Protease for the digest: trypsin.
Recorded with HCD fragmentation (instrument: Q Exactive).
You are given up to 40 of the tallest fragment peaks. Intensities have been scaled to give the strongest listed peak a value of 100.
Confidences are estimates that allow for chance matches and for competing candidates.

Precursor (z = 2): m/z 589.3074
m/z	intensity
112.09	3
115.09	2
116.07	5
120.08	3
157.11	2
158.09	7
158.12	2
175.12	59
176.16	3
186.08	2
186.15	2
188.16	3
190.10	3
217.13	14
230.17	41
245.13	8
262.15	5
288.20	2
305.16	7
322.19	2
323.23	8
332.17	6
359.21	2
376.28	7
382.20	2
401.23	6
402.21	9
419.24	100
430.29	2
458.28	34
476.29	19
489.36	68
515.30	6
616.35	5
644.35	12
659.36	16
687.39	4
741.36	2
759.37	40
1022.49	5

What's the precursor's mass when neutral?
Neutral mass: 1176.600 Da; formula: (m/z − 1.00728) × 2.

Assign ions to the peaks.
175.12  y1
322.19  y2
419.24  y3
458.28  b1
515.30  b2
644.35  b3
759.37  b4
157.11  y1-H2O
158.09  y1-NH3
305.16  y2-NH3
401.23  y3-H2O
402.21  y3-NH3
741.36  b4-H2O
430.29  a1
616.35  a3
217.13  internal PF-CO
245.13  internal PF
112.09  immonium R-NH3
120.08  immonium F
230.17  cleaved tag

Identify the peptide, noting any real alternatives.
[+229.1629]-K[+100.0160]GEDPFR
Certainty: very likely
Other contenders: none

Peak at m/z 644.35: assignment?
m/z 644.35 = b3; the first 3 residues (KGE), charge 1+.

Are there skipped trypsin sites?
None present.